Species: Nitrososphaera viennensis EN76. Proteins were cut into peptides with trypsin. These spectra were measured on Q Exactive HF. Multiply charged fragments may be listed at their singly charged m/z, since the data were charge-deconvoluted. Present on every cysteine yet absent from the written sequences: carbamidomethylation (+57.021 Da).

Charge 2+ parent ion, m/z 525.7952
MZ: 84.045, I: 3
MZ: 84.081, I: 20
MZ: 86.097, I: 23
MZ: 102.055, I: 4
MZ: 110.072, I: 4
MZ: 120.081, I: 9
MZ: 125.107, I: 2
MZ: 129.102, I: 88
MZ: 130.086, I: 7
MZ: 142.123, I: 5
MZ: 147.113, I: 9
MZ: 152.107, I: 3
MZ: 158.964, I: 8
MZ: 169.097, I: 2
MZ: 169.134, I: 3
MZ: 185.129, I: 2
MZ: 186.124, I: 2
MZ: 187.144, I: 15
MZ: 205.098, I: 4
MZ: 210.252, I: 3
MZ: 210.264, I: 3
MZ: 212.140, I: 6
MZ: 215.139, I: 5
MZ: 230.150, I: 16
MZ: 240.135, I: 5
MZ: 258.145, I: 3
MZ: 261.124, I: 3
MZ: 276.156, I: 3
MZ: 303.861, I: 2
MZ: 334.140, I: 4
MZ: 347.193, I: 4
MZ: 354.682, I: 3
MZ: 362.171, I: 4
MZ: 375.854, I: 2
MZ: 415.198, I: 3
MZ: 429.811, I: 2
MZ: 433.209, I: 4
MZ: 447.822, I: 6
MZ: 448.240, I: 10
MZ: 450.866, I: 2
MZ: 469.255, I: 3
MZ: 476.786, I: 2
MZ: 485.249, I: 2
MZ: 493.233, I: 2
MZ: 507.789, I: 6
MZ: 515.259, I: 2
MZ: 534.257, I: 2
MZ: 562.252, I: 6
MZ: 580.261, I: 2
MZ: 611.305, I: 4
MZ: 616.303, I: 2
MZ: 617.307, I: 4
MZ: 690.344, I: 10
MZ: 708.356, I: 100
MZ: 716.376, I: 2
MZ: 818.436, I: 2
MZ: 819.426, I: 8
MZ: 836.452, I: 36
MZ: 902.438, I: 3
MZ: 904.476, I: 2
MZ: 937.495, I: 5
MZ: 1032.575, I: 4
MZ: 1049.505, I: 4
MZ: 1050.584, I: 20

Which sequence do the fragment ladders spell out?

The neutral mass calculated from the precursor m/z 525.7952 and charge 2+ is 1049.576 Da.

Beginning at water plus a proton (19.018), read the y ions from the C-terminus:
y1 147.113: +128.095 = K
y2 276.156: +129.043 = E
y3 347.193: +71.037 = A
y4 448.240: +101.047 = T
y5 611.305: +163.065 = Y
y6 708.356: +97.051 = P
y7 836.452: +128.096 = K
y8 937.495: +101.043 = T
Step from the final y ion to the whole peptide (MH+): 113.09 = L/I

b series | from N-terminus | start H+ (1.007):
b2 215.139: +214.132 = a gap, perhaps L/I + T
b(n) 904.476: +689.337 = unidentified residues
Beyond the last b ion, up to the whole peptide (MH+, less water): 128.10 = K

The peptide assignment is LTKPYTAEK, for which the calculated mass is 1049.576 Da. Note that the steps do not separate L from I.

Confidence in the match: very strong
Peaks accounted for:
immonium E-H2O	84.045
immonium K-NH3	84.081
immonium L/I	86.097
immonium E	102.055
y1-H2O	129.102
y1-NH3	130.086
y1	147.113
a2	187.144
TK-H2O internal	212.140
b2	215.139
TK internal	230.150
y2-H2O	258.145
PY internal	261.124
y2	276.156
y3	347.193
y6 2+	354.682
PYT internal	362.171
PYTA internal	433.209
y4	448.240
y8 2+	469.255
PYTAE internal	562.252
y5	611.305
y6-H2O	690.344
y6	708.356
y7-H2O	818.436
y7-NH3	819.426
y7	836.452
b8	904.476
y8	937.495
prec	1050.584